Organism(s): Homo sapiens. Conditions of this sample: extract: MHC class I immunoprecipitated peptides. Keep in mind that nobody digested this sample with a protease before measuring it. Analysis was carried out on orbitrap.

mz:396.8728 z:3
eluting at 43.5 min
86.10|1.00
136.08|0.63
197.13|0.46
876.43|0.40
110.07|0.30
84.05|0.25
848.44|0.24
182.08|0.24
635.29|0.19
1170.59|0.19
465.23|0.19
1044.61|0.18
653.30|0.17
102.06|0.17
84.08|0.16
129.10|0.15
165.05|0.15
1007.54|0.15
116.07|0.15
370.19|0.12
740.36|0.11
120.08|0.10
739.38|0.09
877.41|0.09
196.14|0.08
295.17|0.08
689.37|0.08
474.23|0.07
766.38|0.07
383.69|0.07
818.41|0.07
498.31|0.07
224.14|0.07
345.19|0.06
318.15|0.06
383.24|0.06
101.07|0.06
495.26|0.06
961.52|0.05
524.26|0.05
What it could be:
* QLEETRHLY - 99%
Mods: none
Formula: C52H81N15O17
Calculated monoisotopic mass: 1187.5935 Da
Precursor mass error: +2.6 ppm
Cleavages seen: 5 of 8
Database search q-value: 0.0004
Protein's organism: Homo sapiens
Precursor neutral mass: 1187.597 Da
Order not shown by the fragments: Q1-L2, T5-H7
What each peak is:
84.05,immonium E-H2O
86.10,immonium L/I
101.07,a1
102.06,immonium E
110.07,immonium H
136.08,immonium Y
182.08,y1
224.14,b2-H2O
295.17,y2
345.19,y5(2+)
370.19,b6-H2O(2+)
465.23,y7-H2O(2+)
474.23,y7(2+)
495.26,b8-H2O(2+)
524.26,internal-ETRH
689.37,y5
739.38,b6-H2O
740.36,b6-NH3
818.41,y6
876.43,b7-H2O
877.41,b7-NH3
1007.54,b8